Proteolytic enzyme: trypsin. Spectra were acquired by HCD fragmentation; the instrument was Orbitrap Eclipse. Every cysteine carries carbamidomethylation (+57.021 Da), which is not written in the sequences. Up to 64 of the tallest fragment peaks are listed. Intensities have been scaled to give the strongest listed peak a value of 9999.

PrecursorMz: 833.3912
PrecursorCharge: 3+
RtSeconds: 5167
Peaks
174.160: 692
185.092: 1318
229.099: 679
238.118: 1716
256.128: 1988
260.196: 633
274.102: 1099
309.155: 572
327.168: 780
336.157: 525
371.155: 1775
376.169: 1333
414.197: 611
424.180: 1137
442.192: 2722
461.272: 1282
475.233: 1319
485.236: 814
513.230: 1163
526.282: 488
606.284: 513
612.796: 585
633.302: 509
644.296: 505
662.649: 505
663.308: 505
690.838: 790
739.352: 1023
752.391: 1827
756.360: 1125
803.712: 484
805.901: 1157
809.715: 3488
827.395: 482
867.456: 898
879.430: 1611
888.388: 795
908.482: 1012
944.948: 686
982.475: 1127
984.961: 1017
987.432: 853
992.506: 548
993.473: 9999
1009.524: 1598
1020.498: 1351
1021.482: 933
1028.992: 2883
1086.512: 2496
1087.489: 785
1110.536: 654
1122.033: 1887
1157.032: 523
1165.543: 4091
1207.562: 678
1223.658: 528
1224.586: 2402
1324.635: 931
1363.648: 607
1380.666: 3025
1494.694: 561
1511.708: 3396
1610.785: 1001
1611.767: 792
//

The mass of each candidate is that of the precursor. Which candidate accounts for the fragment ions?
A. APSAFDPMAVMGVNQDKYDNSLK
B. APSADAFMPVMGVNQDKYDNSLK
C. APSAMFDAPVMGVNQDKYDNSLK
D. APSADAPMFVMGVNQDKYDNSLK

Candidate D: APSADAPMFVMGVNQDKYDNSLK. The b and y ion matches total 20 for A, 24 for B, 20 for C and 26 for D.

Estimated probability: 0.99
Matched peaks: {"993.473": "y17 2+", "1165.543": "y21 2+", "809.715": "y22 3+", "1511.708": "y13", "1380.666": "y12", "1028.992": "y18 2+", "442.192": "b5", "1086.512": "y19 2+", "1224.586": "y10", "256.128": "b3", "1122.033": "y20 2+", "371.155": "internal-PSAD", "238.118": "b3-H2O", "879.430": "y15 2+", "376.169": "internal-PMF", "475.233": "internal-PMFV", "185.092": "internal-PS", "461.272": "y4", "513.230": "b6", "805.901": "y14 2+", "424.180": "b5-H2O", "982.475": "y8", "756.360": "y13 2+", "274.102": "internal-SAD", "739.352": "y6", "984.961": "y17-NH3 2+", "1610.785": "y14", "867.456": "y7", "485.236": "a6", "888.388": "b9", "690.838": "y12 2+", "327.168": "b4", "944.948": "y16 2+", "229.099": "internal-PM", "1207.562": "y10-NH3", "1110.536": "y9", "260.196": "y2", "414.197": "a5", "1363.648": "y12-NH3", "612.796": "y10 2+", "309.155": "b4-H2O", "1494.694": "y13-NH3", "1157.032": "y21-NH3 2+", "827.395": "parent-H2O 3+"}